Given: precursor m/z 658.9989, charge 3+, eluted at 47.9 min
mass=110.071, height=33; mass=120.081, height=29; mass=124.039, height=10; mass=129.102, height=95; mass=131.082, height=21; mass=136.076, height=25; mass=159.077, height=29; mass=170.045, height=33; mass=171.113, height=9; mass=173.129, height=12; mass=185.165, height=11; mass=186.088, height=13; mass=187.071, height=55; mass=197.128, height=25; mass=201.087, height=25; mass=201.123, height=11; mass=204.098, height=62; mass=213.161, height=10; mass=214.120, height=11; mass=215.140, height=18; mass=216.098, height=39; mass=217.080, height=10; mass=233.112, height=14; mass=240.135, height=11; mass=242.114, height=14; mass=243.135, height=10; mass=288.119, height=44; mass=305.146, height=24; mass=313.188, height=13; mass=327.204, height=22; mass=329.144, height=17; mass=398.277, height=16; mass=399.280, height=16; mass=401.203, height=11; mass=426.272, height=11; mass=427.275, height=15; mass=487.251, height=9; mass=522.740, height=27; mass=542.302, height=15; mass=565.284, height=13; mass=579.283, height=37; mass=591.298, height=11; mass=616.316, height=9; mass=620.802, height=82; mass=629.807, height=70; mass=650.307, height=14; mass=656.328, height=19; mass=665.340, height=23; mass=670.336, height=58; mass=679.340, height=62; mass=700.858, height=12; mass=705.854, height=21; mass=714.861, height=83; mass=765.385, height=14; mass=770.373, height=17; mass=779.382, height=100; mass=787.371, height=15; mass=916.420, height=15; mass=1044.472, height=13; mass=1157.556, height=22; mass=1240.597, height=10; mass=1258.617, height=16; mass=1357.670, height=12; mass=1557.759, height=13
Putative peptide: SAEKAYHEQLTVAEITNA
Conf.: secure, 99%
Not ruled out: -
Modified residues: none | Calculated monoisotopic mass: 1973.9694 Da | Intensity explained: 71% | Cleavages seen: 14 of 17 | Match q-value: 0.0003 | Source protein: Tubulin alpha-1C chain (TUBA1C, Q9BQE3) | Position in protein: 277-294 | Order not shown by the fragments: S1-A2, K4-A5, N17-A18
Annotation:
mass=110.071, height=33 = imm(H); mass=120.081, height=29 = ?; mass=124.039, height=10 = ?; mass=129.102, height=95 = ?; mass=131.082, height=21 = a2; mass=136.076, height=25 = imm(Y); mass=159.077, height=29 = b2; mass=170.045, height=33 = ?; mass=171.113, height=9 = internal VA; mass=173.129, height=12 = internal TV-CO; mass=185.165, height=11 = ?; mass=186.088, height=13 = y2-H2O; mass=187.071, height=55 = y2-NH3; mass=197.128, height=25 = internal LT-H2O; mass=201.087, height=25 = internal AE; mass=201.123, height=11 = internal TV; mass=204.098, height=62 = y2; mass=213.161, height=10 = ?; mass=214.120, height=11 = ?; mass=215.140, height=18 = internal LT; mass=216.098, height=39 = internal TN; mass=217.080, height=10 = ?; mass=233.112, height=14 = ?; mass=240.135, height=11 = ?; mass=242.114, height=14 = ?; mass=243.135, height=10 = internal EI; mass=288.119, height=44 = b3; mass=305.146, height=24 = y3; mass=313.188, height=13 = ?; mass=327.204, height=22 = ?; mass=329.144, height=17 = ?; mass=398.277, height=16 = ?; mass=399.280, height=16 = ?; mass=401.203, height=11 = y4-NH3; mass=426.272, height=11 = ?; mass=427.275, height=15 = ?; mass=487.251, height=9 = b5; mass=522.740, height=27 = b9 2+; mass=542.302, height=15 = ?; mass=565.284, height=13 = ?; mass=579.283, height=37 = b10 2+; mass=591.298, height=11 = ?; mass=616.316, height=9 = ?; mass=620.802, height=82 = b11-H2O 2+; mass=629.807, height=70 = b11 2+; mass=650.307, height=14 = b6; mass=656.328, height=19 = ?; mass=665.340, height=23 = ?; mass=670.336, height=58 = b12-H2O 2+; mass=679.340, height=62 = b12 2+; mass=700.858, height=12 = ?; mass=705.854, height=21 = b13-H2O 2+; mass=714.861, height=83 = b13 2+; mass=765.385, height=14 = ?; mass=770.373, height=17 = b14-H2O 2+; mass=779.382, height=100 = b14 2+; mass=787.371, height=15 = b7; mass=916.420, height=15 = b8; mass=1044.472, height=13 = b9; mass=1157.556, height=22 = b10; mass=1240.597, height=10 = b11-H2O; mass=1258.617, height=16 = b11; mass=1357.670, height=12 = b12; mass=1557.759, height=13 = b14

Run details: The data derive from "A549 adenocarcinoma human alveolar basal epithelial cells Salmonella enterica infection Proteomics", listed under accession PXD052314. Species in the dataset: Escherichia coli and Homo sapiens. Recorded for this sample: strain: A549; material: cells. Was there a digestion step? No, the peptides were measured without protease treatment. MS/MS on Orbitrap Exploris 480, fragmentation by HCD.